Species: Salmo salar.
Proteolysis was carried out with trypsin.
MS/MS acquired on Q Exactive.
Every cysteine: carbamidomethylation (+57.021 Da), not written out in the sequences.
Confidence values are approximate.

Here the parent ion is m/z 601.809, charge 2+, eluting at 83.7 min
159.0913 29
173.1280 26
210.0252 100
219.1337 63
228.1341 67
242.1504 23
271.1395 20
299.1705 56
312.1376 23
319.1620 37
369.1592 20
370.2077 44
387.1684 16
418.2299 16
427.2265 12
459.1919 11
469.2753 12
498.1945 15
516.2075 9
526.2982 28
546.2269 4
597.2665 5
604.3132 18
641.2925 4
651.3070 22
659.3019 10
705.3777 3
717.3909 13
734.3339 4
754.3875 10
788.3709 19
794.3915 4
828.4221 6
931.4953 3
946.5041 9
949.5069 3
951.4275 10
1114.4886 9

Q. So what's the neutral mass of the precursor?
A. 1201.603 Da, obtained as 2 × (m/z − 1.00728).

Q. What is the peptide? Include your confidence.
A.
#1 VQAAVGPMTESL - very strong, 99%

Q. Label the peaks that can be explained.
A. 219.1337 (y(2)), 228.1341 (b(2)), 242.1504 (int(AAV)), 271.1395 (int(QAA)), 299.1705 (b(3)), 370.2077 (b(4)), 387.1684 (int(GPMT)), 459.1919 (int(PMTE)), 469.2753 (b(5)), 526.2982 (b(6)), 659.3019 (y(6)-18), 734.3339 (y(7)), 754.3875 (b(8))

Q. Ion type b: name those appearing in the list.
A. b2, b3, b4, b5, b6 and b8.

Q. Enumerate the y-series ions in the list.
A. y2 and y7.

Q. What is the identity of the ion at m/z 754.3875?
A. The annotation at m/z 754.3875 is b(8), which stands for the first 8 residues (VQAAVGPM), charge 1+.